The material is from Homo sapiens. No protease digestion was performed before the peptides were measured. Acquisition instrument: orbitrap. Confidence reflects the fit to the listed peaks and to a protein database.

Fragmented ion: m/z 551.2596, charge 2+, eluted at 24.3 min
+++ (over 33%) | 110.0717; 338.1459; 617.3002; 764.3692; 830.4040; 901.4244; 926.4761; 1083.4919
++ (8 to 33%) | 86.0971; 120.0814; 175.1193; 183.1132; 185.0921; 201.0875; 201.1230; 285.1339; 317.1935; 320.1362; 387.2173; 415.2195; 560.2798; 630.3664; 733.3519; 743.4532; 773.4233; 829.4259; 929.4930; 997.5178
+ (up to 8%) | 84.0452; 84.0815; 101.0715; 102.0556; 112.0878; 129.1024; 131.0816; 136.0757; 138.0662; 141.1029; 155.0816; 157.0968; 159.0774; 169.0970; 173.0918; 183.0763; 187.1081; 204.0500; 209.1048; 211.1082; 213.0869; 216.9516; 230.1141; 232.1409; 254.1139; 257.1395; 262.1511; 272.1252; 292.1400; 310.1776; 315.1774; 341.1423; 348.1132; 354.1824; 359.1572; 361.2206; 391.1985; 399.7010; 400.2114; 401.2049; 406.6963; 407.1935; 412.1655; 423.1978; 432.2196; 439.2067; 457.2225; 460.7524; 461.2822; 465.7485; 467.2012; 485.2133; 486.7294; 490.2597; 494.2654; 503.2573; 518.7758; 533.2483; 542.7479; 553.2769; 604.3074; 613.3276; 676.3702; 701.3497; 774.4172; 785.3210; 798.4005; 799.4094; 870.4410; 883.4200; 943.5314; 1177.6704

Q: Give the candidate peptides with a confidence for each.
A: EAHFGGADAAR, firm

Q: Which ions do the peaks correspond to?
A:
- 84.0452: immonium E-H2O
- 102.0556: a1
- 110.0717: immonium H
- 112.0878: immonium R-NH3
- 120.0814: immonium F
- 173.0918: a2
- 175.1193: y1
- 183.0763: b2-H2O
- 201.0875: b2
- 209.1048: int(AH)
- 257.1395: int(HF-CO)
- 285.1339: int(HF)
- 317.1935: y3
- 320.1362: b3-H2O
- 338.1459: b3
- 432.2196: y4
- 457.2225: a4
- 467.2012: b4-H2O
- 485.2133: b4
- 503.2573: y5
- 542.7479: prec-NH3^2
- 560.2798: y6
- 617.3002: y7
- 764.3692: y8
- 785.3210: b8
- 883.4200: y9-H2O
- 901.4244: y9

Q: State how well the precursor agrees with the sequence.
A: Using the theoretical m/z of 551.2572, one obtains an error of +4.3 ppm.

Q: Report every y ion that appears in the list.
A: y1, y3, y4, y5, y6, y7, y8 and y9.

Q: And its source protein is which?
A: Terminal nucleotidyltransferase 5B (TENT5B, Q96A09), residues 328 to 338.